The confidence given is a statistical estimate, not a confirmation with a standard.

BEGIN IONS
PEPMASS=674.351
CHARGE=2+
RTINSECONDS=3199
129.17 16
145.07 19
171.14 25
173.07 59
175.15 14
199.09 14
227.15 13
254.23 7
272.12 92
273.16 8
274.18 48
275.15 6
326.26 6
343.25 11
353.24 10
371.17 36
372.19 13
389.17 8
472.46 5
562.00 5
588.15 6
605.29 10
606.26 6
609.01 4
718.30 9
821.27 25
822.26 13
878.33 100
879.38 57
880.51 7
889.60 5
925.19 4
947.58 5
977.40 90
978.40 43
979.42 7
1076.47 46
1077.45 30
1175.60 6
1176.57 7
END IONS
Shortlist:
1) TAVVVGCITDDVR - 99%
Modifications: none; Intensity explained: 82%; Measured neutral mass: 1346.687 Da
Matched peaks: 878.33: y8, 272.12: b3, 977.40: y9, 173.07: b2, 879.38: y8 isotope, 274.18: y2, 1076.47: y10, 978.40: y9 isotope, 371.17: b4, 1077.45: y10 isotope, 821.27: y7, 145.07: a2, 175.15: y1, 822.26: y7 isotope, 343.25: a4, 605.29: y5, 353.24: b4-H2O, 718.30: y6, 389.17: y3, 254.23: b3-H2O, 1175.60: y11

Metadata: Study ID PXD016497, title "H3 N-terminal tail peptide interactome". The sample was obtained from Xenopus laevis. Conditions of this sample: material: egg extract; extract: biotinylated H3.3 N-terminal tail peptide pull-down, streptavidin beads. Protease for the digest: trypsin. Acquisition: HCD on Orbitrap Fusion. Expect fragment mass errors of up to 0.5 m/z.